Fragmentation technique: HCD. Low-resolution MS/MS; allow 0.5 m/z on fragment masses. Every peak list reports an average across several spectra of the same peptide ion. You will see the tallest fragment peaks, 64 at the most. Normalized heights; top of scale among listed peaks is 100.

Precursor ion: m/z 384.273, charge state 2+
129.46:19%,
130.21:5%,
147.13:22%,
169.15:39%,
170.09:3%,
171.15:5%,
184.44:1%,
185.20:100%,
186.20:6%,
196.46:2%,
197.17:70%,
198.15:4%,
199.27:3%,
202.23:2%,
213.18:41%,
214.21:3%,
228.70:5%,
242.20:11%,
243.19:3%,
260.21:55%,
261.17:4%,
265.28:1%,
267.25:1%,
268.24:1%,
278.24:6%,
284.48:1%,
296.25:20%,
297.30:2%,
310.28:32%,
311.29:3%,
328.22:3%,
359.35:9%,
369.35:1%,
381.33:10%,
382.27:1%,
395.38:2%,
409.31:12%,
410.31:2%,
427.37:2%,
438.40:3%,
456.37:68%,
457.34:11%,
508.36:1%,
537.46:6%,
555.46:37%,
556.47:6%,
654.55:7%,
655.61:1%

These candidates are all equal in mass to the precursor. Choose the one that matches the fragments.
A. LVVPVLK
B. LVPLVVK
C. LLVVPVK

A, namely LVVPVLK. Count of matched b and y ions: 12 for A, 7 for B and 3 for C.

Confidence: confident, 99%
Identified fragments: 147.13 -> y1 | 185.20 -> a2 | 213.18 -> b2 | 228.70 -> y4++ | 242.20 -> y2-H2O | 260.21 -> y2 | 278.24 -> y5++ | 359.35 -> y3 | 381.33 -> a4 | 409.31 -> b4 | 410.31 -> b4 iso1 | 438.40 -> y4-H2O | 456.37 -> y4 | 457.34 -> y4 iso1 | 508.36 -> b5 | 537.46 -> y5-H2O | 555.46 -> y5 | 556.47 -> y5 iso1 | 654.55 -> y6 | 655.61 -> y6 iso1